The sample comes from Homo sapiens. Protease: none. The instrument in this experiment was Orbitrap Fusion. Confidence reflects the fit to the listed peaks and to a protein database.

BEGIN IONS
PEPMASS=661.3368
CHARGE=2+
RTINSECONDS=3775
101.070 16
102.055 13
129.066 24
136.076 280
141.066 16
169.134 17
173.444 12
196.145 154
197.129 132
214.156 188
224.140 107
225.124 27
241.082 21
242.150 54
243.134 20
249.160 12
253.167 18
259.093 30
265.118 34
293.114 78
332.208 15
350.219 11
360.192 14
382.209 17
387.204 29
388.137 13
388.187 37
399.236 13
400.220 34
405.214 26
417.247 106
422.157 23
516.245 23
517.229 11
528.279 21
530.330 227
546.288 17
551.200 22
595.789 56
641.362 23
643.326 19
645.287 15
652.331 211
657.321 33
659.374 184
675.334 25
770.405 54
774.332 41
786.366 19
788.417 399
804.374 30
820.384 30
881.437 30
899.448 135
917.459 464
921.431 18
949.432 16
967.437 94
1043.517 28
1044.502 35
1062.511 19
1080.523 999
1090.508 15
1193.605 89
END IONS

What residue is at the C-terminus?
Leucine or isoleucine (L/I)

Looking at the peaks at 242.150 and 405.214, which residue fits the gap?
For a gap of 163.064, the match is tyrosine (Y), with residue mass 163.063.

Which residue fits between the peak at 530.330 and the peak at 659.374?
Difference 129.044, in line with glutamate (E) (residue mass 129.043).

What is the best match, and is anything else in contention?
{"QLYEEEIREL": "99%"}

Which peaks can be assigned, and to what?
417.247,y3
530.330,y4
659.374,y5
788.417,y6
917.459,y7
1080.523,y8
1193.605,y9
242.150,b2
405.214,b3
595.789,b9^2
243.134,y2-H2O
399.236,y3-H2O
400.220,y3-NH3
641.362,y5-H2O
770.405,y6-H2O
899.448,y7-H2O
1062.511,y8-H2O
224.140,b2-H2O
225.124,b2-NH3
387.204,b3-H2O
388.187,b3-NH3
516.245,b4-H2O
517.229,b4-NH3
645.287,b5-H2O
774.332,b6-H2O
1043.517,b8-H2O
1044.502,b8-NH3
101.070,a1
214.156,a2
652.331,precursor-H2O^2
241.082,int(EE-H2O)
259.093,int(EE)
265.118,int(YE-CO)
293.114,int(YE)
388.137,int(EEE)
422.157,int(YEE)
528.279,int(EEIR)
551.200,int(YEEE)
102.055,imm E
136.076,imm Y

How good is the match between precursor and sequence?
The mass error is +2.2 ppm, as the calculated m/z is 661.3353.

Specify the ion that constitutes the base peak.
The peak at m/z 1080.523 is assigned to y8, which represents the last 8 residues (YEEEIREL), charge 1+.

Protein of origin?
Keratin, type II cytoskeletal 8 (KRT8, P05787), residues 226 to 235.

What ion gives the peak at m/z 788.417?
m/z 788.417 corresponds to y6, i.e. the last 6 residues (EEIREL), charge 1+.